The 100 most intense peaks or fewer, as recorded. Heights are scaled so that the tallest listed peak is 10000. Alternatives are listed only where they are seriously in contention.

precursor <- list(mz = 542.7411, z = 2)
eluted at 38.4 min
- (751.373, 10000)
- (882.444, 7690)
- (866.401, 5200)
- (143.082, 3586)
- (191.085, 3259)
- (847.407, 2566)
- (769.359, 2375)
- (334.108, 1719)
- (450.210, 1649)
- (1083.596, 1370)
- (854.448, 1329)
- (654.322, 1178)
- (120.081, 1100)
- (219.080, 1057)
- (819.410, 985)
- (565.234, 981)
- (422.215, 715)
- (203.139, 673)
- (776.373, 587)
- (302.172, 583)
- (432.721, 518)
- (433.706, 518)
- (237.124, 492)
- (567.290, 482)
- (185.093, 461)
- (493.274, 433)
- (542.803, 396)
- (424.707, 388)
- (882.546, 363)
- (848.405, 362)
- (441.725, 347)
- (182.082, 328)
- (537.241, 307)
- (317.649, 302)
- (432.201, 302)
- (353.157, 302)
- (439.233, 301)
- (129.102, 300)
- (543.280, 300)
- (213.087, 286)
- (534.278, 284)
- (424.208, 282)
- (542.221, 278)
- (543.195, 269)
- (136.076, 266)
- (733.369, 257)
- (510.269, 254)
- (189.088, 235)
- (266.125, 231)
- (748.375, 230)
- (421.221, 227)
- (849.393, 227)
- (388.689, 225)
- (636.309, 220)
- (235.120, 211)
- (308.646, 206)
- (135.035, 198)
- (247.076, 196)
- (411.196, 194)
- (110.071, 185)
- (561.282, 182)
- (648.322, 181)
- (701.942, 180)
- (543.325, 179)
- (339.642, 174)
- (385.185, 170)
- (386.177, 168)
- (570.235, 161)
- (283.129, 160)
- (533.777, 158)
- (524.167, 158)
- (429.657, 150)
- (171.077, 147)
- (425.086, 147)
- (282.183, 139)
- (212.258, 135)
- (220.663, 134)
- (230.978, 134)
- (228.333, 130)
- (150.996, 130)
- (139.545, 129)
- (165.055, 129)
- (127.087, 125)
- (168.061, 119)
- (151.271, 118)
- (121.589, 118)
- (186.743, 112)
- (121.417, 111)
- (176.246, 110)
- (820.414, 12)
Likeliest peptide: SMDPSGAHPSV (confident, 99%)
Theoretical neutral mass: 1083.4655 Da
Mass error: +2.0 ppm
Explained intensity: 44%
Bonds covered: 7 of 10
Neutral mass: 1083.468 Da
Residues the ladder does not order: S1-M2, P9-V11
Fragment matches: 110.071 immonium H; 185.093 PS internal; 191.085 a2+; 213.087 DP internal; 219.080 b2+; 235.120 HP internal; 247.076 MD internal; 266.125 GAH internal; 302.172 y3+; 334.108 b3+; 353.157 SGAH internal; 421.221 y4-H2O+; 433.706 y9++; 439.233 y4+; 450.210 PSGAH internal; 510.269 y5+; 567.290 y6+; 636.309 y7-H2O+; 654.322 y7+; 733.369 y8-H2O+; 751.373 y8+; 866.401 y9+

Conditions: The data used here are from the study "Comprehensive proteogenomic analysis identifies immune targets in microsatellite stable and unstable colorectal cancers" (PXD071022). Material from Homo sapiens was analysed. Recorded for this sample: material: primary tumor tissue (large intestine); clinical group: mucinous adenocarcinoma; extract: HLA class I peptides (W6/32 immunoprecipitation). No digest: the peptides were measured without adding a protease. Instrument for these spectra: Orbitrap Ascend.